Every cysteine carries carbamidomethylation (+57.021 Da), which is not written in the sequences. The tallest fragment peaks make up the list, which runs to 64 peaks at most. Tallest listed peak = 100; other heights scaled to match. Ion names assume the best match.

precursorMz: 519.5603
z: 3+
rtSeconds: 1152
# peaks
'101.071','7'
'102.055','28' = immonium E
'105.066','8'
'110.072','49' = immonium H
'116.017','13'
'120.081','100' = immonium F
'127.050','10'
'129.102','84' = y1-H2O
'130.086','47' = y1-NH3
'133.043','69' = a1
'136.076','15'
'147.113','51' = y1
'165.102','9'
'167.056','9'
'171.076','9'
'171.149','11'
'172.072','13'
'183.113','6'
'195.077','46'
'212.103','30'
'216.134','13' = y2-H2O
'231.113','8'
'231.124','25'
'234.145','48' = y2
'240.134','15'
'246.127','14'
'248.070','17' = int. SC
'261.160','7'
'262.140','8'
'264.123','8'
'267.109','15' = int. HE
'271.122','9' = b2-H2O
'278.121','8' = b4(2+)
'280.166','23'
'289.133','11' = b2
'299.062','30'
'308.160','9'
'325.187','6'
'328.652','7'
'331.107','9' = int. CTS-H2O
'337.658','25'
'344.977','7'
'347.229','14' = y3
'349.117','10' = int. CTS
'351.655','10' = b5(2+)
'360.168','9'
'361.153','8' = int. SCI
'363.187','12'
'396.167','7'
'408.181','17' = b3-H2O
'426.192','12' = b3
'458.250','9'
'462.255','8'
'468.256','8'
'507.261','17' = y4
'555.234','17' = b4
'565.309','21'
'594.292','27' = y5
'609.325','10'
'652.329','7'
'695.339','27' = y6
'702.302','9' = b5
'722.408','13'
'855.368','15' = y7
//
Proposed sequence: CKHEFCTSCISK - very high
PTMs: only the fixed ones
Molecular formula: C63H101N19O21S3
Calculated mass: 1555.6582 Da
Precursor error: +0.6 ppm
Bond coverage: 10 of 11
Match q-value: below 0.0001
From protein: E3 ubiquitin-protein ligase DTX3L (Dtx3l, Q3UIR3)
Protein positions: 585-596
Species: Mus musculus
Precursor neutral mass: 1555.659 Da

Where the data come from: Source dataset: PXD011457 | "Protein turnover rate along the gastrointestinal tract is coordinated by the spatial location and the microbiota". The sample was prepared from Mus musculus. Cleavage enzyme: trypsin. The peptide ions were fragmented by HCD.